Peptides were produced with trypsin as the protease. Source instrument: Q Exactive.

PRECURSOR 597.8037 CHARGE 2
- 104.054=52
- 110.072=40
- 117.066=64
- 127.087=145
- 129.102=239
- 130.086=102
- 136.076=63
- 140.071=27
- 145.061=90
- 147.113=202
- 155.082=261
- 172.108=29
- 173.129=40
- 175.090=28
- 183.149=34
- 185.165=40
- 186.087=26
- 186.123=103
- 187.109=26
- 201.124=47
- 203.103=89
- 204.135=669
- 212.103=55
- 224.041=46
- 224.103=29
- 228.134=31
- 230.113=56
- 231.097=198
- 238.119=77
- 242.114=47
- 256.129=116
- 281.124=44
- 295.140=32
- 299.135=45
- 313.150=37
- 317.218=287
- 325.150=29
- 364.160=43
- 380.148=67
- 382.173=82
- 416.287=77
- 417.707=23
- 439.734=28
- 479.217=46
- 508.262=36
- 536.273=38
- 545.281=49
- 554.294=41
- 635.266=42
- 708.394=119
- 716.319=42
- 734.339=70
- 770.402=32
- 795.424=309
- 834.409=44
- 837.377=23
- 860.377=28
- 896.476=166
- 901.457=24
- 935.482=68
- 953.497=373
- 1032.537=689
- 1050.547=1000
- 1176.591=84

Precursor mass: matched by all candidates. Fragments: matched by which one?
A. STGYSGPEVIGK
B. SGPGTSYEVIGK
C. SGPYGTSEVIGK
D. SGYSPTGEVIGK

It is B, SGPGTSYEVIGK. Matched ions (b and y): 5 for A, 13 for B, 9 for C and 7 for D.

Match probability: 0.99
Assignments:
mz,ion
117.066,a2
127.087,int. GP-28
129.102,y1-18
130.086,y1-17
136.076,Y immonium
145.061,b2
147.113,y1
155.082,int. GP
186.123,y2-18
187.109,y2-17
204.135,y2
212.103,int. GPG
224.103,b3-18
238.119,int. PGT-18
242.114,b3
256.129,int. PGT
281.124,b4-18
299.135,b4
313.150,int. GPGT
317.218,y3
380.148,int. SYE
382.173,b5-18
416.287,y4
439.734,y8-18^2
479.217,int. SYEV
545.281,y11-18^2
554.294,y11^2
635.266,int. PGTSYE
708.394,y6
795.424,y7
860.377,b9-18
896.476,y8
935.482,y9-18
953.497,y9
1032.537,y10-18
1050.547,y10